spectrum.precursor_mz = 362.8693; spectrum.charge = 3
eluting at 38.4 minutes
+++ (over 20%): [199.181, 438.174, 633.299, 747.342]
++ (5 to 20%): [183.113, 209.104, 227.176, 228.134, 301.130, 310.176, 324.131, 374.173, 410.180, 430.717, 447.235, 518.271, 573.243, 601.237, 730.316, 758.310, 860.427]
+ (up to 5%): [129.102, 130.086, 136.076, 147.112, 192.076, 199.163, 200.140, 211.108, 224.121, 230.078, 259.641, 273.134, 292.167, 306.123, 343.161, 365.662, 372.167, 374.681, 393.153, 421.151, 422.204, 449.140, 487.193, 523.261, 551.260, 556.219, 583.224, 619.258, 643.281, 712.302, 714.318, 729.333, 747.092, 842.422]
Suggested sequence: IIINDAHYK
Confidence: secure, 99%
Bonds covered: 7 of 8 | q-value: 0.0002 | Source protein: Secretory-abundant heat soluble protein 2 (SAHS2, J7MAN2) | Precursor neutral mass: 1085.586 Da | Residues the ladder does not order: none
Peak annotations: 129.102 [y1-H2O] | 130.086 [y1-NH3] | 136.076 [immonium Y] | 147.112 [y1] | 199.181 [a2] | 200.140 [internal IN-CO] | 209.104 [internal AH] | 224.121 [y3 2+] | 227.176 [b2] | 228.134 [internal IN] | 230.078 [internal ND] | 259.641 [y4 2+] | 273.134 [internal HY-CO] | 292.167 [y2-H2O] | 301.130 [internal HY] | 310.176 [y2] | 324.131 [internal DAH] | 343.161 [internal IND] | 365.662 [y6-NH3 2+] | 372.167 [internal AHY] | 374.173 [y6 2+] | 422.204 [y7-NH3 2+] | 430.717 [y7 2+] | 438.174 [internal NDAH] | 447.235 [y3] | 487.193 [internal DAHY] | 518.271 [y4] | 633.299 [y5] | 729.333 [y6-H2O] | 730.316 [y6-NH3] | 747.342 [y6] | 842.422 [y7-H2O] | 860.427 [y7]

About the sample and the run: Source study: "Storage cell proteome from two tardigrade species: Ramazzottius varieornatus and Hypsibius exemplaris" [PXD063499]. Species in the dataset: Ramazzottius varieornatus and Hypsibius exemplaris. Experimental condition: material: storage cells; treatment: starved 48 h. Peptides were generated by digestion with trypsin. MS2 spectra: HCD, acquired on Orbitrap Exploris 480.